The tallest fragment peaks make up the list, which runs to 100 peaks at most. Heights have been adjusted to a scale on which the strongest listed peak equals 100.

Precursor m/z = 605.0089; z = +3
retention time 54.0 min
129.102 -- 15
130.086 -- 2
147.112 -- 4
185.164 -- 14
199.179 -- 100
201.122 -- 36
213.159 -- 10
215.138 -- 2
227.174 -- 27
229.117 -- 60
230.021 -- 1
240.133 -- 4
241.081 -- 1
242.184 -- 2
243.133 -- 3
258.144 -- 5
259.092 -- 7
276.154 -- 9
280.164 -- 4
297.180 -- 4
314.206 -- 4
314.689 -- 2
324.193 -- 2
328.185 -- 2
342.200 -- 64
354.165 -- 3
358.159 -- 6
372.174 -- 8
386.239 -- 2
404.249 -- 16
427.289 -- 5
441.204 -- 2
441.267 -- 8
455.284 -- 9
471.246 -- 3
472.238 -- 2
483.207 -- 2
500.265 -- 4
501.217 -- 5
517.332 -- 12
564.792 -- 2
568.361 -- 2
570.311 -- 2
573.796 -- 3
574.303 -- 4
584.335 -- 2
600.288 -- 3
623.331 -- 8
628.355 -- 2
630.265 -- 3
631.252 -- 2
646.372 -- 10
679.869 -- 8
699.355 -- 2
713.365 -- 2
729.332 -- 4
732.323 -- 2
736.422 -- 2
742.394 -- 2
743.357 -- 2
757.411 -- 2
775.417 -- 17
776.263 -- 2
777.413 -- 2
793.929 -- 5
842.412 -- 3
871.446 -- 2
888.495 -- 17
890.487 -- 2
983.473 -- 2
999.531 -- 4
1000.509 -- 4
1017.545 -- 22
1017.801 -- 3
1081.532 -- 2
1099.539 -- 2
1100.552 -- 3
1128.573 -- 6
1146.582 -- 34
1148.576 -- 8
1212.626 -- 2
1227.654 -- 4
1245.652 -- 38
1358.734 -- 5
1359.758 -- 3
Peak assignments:
ion	m/z
y1	147.112
y2	276.154
y3	404.249
y4	517.332
y5	646.372
y6	775.417
y7	888.495
y8	1017.545
y9	1146.582
y9++	573.796
y10	1245.652
y10++	623.331
y11	1358.734
y11++	679.869
y13++	793.929
b2	227.174
b3	342.200
b4	455.284
b5	568.361
y1-H2O	129.102
y1-NH3	130.086
y2-H2O	258.144
y3-H2O	386.239
y5-H2O++	314.689
y6-H2O	757.411
y8-H2O	999.531
y8-NH3	1000.509
y8-H2O++	500.265
y9-H2O	1128.573
y9-H2O++	564.792
b3-H2O	324.193
a2	199.179
a3	314.206
a4	427.289
internal IV-CO	185.164
internal ID-CO	201.122
internal IV	213.159
internal EL-CO	215.138
internal ID	229.117
internal EE-H2O	241.081
internal IK	242.184
internal EL	243.133
internal EE	259.092
internal EEL-H2O	354.165
internal VEE	358.159
internal EEL	372.174
internal DLIV	441.267
internal IVEE	471.246
internal EELE	501.217
y9++ isotope	574.303
Hits:
* LIDLIVEELEEIKEK, probability 0.99
Modifications: none; Formula: C82H141N17O28; Calculated mass: 1812.0132 Da; Bond coverage: 13 of 14; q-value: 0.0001; Measured neutral mass: 1812.005 Da

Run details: Protease: trypsin. These are HCD spectra acquired on Orbitrap Exploris 480.